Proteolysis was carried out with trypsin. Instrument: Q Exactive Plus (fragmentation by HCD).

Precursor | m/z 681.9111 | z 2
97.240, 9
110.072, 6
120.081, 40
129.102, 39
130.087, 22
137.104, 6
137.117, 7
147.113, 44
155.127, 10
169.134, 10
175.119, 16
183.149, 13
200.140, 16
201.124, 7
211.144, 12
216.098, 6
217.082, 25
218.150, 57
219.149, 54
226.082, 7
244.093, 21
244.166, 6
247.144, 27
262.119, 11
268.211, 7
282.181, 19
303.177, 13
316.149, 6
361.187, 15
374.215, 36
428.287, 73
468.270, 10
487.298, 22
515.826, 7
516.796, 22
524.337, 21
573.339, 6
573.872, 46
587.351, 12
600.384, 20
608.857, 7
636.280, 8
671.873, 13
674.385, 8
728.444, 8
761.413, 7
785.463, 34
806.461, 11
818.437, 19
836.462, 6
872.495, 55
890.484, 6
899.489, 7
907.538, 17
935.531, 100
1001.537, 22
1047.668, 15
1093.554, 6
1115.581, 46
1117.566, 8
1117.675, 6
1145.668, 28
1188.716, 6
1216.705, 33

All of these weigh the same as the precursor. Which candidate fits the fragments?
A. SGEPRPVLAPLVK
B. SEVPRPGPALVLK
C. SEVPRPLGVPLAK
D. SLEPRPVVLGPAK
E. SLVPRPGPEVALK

C fits best.

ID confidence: 0.99
Assigned peaks:
- y1-H2O+, 129.102
- y1-NH3+, 130.087
- y1+, 147.113
- internal PL-CO, 183.149
- y2-H2O+, 200.140
- y2-NH3+, 201.124
- internal PL, 211.144
- b2+, 217.082
- y2+, 218.150
- internal PLA, 282.181
- b3+, 316.149
- y4+, 428.287
- b9++, 468.270
- y10-NH3++, 515.826
- b10++, 516.796
- y10++, 524.337
- b11++, 573.339
- y11++, 573.872
- b12++, 608.857
- b8+, 836.462
- a9+, 907.538
- b9+, 935.531
- y10+, 1047.668
- a11+, 1117.675
- b11+, 1145.668
- a12+, 1188.716
- b12+, 1216.705